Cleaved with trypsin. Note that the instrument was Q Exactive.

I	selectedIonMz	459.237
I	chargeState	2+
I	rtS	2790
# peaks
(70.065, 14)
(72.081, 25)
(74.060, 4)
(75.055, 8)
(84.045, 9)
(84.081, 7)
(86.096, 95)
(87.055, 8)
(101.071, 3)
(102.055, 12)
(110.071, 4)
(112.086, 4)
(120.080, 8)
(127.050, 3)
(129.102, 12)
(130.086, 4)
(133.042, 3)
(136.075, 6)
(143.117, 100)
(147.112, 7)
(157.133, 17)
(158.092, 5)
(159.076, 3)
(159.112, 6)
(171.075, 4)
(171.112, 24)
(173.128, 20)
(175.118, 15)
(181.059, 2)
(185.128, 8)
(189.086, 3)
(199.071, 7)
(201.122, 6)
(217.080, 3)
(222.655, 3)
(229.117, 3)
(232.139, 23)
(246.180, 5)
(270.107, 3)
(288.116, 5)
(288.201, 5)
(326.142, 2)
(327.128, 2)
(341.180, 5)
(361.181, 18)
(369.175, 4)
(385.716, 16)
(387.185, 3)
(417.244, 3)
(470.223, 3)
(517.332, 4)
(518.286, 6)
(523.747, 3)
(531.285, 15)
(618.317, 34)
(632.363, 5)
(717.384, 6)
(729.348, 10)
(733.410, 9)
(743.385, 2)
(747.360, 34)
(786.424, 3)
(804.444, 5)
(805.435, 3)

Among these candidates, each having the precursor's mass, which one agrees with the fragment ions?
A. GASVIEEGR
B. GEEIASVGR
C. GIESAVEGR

It is C, GIESAVEGR.

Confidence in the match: 99%
Marked peaks:
- a2, 143.117
- imm. L/I, 86.096
- y7, 747.360
- y6, 618.317
- imm. V, 72.081
- b2, 171.112
- y2, 232.139
- y3, 361.181
- y1, 175.118
- y5, 531.285
- imm. E, 102.055
- y7-H2O, 729.348
- imm. E-H2O, 84.045
- int ES-H2O, 199.071
- int VE-CO, 201.122
- y1-NH3, 158.092
- int ESA, 288.116
- b4-H2O, 369.175
- imm. R-NH3, 112.086
- int ESA-H2O, 270.107
- int ES, 217.080
- b4, 387.185
- int ES-CO, 189.086
- int VE, 229.117
- int SA, 159.076